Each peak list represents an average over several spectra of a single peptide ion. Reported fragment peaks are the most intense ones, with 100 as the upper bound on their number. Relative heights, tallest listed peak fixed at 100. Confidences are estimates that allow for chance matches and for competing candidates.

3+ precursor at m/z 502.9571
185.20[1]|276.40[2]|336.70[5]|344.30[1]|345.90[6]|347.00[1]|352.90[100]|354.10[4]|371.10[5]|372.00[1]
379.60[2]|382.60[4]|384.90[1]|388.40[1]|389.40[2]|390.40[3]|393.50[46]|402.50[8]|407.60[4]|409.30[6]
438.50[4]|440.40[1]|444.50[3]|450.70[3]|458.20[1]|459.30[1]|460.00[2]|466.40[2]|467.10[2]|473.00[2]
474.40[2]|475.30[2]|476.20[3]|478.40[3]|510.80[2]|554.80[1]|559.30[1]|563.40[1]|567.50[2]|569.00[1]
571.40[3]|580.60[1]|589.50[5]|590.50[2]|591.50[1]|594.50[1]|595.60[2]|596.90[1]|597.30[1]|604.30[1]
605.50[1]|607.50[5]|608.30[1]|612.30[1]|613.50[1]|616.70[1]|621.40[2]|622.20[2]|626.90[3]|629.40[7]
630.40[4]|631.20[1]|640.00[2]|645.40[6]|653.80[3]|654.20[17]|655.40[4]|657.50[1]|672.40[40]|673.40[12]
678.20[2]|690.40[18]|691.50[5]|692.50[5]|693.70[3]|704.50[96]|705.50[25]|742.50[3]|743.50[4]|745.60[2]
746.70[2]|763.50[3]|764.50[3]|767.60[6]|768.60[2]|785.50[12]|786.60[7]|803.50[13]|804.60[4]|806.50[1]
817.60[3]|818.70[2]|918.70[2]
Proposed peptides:
1) FQVTITLPEFIAK 0.99
Mods: none; Formula: C73H115N15O19; Explained intensity: 60%; Bond coverage: 5 of 12; From protein: Lysine--tRNA ligase, cytoplasmic (krs1, Q9UUE6); Location: 99-111
Peak assignments:
352.90  y6^2
704.50  y6
393.50  b7-H2O^2
705.50  y6 13C
690.40  b6
803.50  b7
785.50  b7-H2O
402.50  b7^2
786.60  b7-H2O 13C
409.30  y7^2
691.50  b6 13C
804.60  b7 13C
817.60  y7
571.40  b5-H2O
478.40  y4
476.20  b4
918.70  y8
460.00  y8^2
818.70  y7 13C

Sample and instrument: Species: Schizosaccharomyces pombe. Ion dissociation was performed by CID. Fragments were measured at unit resolution, so match them within 0.5 m/z.